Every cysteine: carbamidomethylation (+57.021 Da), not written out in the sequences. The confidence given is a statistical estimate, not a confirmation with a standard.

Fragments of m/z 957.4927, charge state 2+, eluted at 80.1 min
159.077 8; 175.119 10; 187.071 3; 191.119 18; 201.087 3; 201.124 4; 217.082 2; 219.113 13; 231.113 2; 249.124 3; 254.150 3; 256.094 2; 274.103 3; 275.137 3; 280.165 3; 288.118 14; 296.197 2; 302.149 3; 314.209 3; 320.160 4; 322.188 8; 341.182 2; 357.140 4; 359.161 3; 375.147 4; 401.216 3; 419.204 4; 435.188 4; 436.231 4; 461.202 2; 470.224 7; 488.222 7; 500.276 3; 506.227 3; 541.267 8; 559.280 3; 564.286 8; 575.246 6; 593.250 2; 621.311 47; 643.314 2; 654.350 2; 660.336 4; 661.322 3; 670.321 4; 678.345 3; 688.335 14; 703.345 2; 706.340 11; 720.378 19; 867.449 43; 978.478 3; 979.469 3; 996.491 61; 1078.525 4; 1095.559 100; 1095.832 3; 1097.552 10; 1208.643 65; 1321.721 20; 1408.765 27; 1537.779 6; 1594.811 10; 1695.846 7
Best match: AFTGESLIVEFVGQNFR
Probability correct: 0.99
PTMs: none
Calculated monoisotopic mass: 1912.9683 Da
Mass error: +1.3 ppm
Intensity explained: 85%
Cleavages seen: 14 of 16
Organism: Sordaria macrospora
Precursor neutral mass: 1912.971 Da
Order not shown by the fragments: A1-F2, G4-E5
Peaks accounted for:
  1095.559 y9+
  1208.643 y10+
  996.491 y8+
  621.311 y5+
  867.449 y7+
  1408.765 y12+
  1321.721 y11+
  720.378 y6+
  191.119 a2+
  688.335 b7-H2O+
  288.118 internal-TGE
  219.113 b2+
  706.340 b7+
  1594.811 y14+
  175.119 y1+
  564.286 y4+
  159.077 internal-TG
  322.188 y2+
  575.246 b6-H2O+
  320.160 b3+
  201.124 internal-SL
  435.188 internal-FTGE
  436.231 y3+
  1078.525 y9-NH3+
  419.204 y3-NH3+
  249.124 internal-FT
  187.071 internal-GE
  302.149 b3-H2O+
  678.345 a7+
  978.478 y8-H2O+
  274.103 internal-GES
  506.227 b5+
  314.209 internal-SLI
  979.469 y8-NH3+
  593.250 b6+
  217.082 internal-ES
  256.094 internal-GES-H2O
  296.197 internal-SLI-H2O
  703.345 y6-NH3+
  231.113 internal-FT-H2O

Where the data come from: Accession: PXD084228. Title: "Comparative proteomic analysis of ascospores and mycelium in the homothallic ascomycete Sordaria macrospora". Source species: Sordaria macrospora. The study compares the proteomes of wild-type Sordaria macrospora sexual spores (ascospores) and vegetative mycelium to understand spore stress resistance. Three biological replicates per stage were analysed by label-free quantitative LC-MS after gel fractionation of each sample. Sample conditions: genotype: wild type; medium: SWG medium. Protease: trypsin. How were the spectra acquired? On Q Exactive HF, using HCD.